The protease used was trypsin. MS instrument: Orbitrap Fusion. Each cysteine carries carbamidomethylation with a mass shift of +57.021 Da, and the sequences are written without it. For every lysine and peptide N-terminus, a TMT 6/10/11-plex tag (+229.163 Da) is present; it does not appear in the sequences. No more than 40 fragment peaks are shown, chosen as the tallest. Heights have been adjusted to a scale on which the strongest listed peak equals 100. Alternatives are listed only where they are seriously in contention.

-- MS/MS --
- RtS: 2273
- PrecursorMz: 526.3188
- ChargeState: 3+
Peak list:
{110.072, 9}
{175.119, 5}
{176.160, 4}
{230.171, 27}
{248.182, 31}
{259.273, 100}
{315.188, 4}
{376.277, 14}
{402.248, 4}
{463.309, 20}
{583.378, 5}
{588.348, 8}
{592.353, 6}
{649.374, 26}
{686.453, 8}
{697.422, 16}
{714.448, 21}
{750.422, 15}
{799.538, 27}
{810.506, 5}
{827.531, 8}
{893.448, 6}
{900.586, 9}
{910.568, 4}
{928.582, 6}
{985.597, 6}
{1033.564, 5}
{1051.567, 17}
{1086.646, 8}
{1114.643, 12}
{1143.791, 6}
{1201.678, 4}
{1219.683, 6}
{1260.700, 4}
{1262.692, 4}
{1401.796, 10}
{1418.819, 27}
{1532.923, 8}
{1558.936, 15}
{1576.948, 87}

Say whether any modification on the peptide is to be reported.
No, there is none to report.

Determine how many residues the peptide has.
Number of residues: 10.

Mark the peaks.
376.277 (y1 +K), 463.309 (y2 +S), 592.353 (y3 +E), 649.374 (y4 +G), 750.422 (y5 +T), 714.448 (b4), 827.531 (b5 +L), 928.582 (b6 +T), 985.597 (b7 +G), 1114.643 (b8 +E), 1201.678 (b9 +S), 583.378 (b3-NH3), 697.422 (b4-NH3), 810.506 (b5-NH3), 910.568 (b6-H2O), 686.453 (a4), 799.538 (a5), 900.586 (a6), 1086.646 (a8), 1576.948 (precursor), 230.171 (cleaved tag)

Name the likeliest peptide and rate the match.
RLTNLTGESK
Reliability: confident, 99%

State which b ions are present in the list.
b4, b5, b6, b7, b8 and b9.

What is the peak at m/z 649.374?
At m/z 649.374: y4, corresponding to the last 4 residues (GESK), charge 1+.